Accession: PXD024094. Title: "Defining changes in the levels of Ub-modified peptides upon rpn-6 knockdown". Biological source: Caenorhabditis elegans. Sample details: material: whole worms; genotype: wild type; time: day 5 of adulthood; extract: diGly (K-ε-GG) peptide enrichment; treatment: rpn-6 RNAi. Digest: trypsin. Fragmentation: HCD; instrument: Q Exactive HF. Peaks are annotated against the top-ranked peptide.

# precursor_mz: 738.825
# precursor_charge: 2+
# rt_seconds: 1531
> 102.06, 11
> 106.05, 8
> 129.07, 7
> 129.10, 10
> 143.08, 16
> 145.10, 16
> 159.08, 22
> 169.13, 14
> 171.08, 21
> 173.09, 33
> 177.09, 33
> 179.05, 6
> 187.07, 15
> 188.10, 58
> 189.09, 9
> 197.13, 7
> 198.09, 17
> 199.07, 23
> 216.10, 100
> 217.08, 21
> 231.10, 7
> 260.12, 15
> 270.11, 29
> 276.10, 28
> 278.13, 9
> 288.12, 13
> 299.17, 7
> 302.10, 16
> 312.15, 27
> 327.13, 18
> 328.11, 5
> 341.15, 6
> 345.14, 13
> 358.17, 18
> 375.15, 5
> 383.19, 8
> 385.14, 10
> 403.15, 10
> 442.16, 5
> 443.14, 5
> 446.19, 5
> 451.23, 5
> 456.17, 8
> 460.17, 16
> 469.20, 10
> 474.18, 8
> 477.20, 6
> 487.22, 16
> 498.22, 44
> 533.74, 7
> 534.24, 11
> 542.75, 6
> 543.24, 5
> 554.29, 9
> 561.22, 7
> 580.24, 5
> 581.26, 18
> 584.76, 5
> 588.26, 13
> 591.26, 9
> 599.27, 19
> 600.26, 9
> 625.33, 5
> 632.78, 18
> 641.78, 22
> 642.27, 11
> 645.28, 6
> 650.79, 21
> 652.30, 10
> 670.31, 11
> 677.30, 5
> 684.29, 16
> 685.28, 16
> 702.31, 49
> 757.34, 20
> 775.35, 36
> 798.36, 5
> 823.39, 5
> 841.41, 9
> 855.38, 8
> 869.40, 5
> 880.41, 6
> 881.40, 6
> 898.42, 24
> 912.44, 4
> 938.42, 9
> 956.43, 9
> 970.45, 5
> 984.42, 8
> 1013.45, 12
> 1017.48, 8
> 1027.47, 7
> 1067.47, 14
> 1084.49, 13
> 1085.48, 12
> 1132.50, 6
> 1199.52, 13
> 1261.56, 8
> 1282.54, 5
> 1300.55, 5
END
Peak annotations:
* 106.05 = y_1
* 177.09 = y_2
* 278.13 = y_3
* 775.35 = y_8
* 1017.48 = y_9
* 1132.50 = y_10
* 1261.56 = y_11
* 216.10 = b_2
* 345.14 = b_3
* 460.17 = b_4
* 702.31 = b_5
* 898.42 = b_7
* 1013.45 = b_8
* 1084.49 = b_9
* 542.75 = b_9(2+)
* 1199.52 = b_10
* 600.26 = b_10(2+)
* 1300.55 = b_11
* 650.79 = b_11(2+)
* 159.08 = y_2-H2O
* 260.12 = y_3-H2O
* 375.15 = y_4-H2O
* 446.19 = y_5-H2O
* 561.22 = y_6-H2O
* 757.34 = y_8-H2O
* 198.09 = b_2-H2O
* 199.07 = b_2-NH3
* 327.13 = b_3-H2O
* 328.11 = b_3-NH3
* 442.16 = b_4-H2O
* 443.14 = b_4-NH3
* 684.29 = b_5-H2O
* 685.28 = b_5-NH3
* 880.41 = b_7-H2O
* 881.40 = b_7-NH3
* 498.22 = b_8-H2O(2+)
* 1067.47 = b_9-NH3
* 533.74 = b_9-H2O(2+)
* 534.24 = b_9-NH3(2+)
* 591.26 = b_10-H2O(2+)
* 1282.54 = b_11-H2O
* 641.78 = b_11-H2O(2+)
* 642.27 = b_11-NH3(2+)
* 677.30 = b_12-H2O(2+)
* 188.10 = a_2
* 145.10 = int TA-CO
* 169.13 = int PV-CO
* 173.09 = int TA
* 187.07 = int DA
* 189.09 = int DT-CO
* 197.13 = int PV
* 217.08 = int DT
* 231.10 = int TE
* 270.11 = int ADT-H2O
* 288.12 = int ADT
* 302.10 = int DAD
* 312.15 = int PVD
* 358.17 = int DK[GG]
* 383.19 = int PVDA
* 403.15 = int DADT
* 469.20 = int EDK[GG]-H2O
* 487.22 = int EDK[GG]
* 554.29 = int DK[GG]PV
* 588.26 = int TEDK[GG]
* 599.27 = int PVDADT
* 102.06 = imm(E)
Putative peptide: NTEDK[GG]PVDADTAS, probability 99%
Calculated mass: 1475.6376 Da | Bond coverage: 10 of 12 | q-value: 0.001 | Protein's organism: Caenorhabditis elegans | Precursor neutral mass: 1475.635 Da | Termini: one end was not made by the enzyme | Stretches of unproven order: N1-T2, P6-V7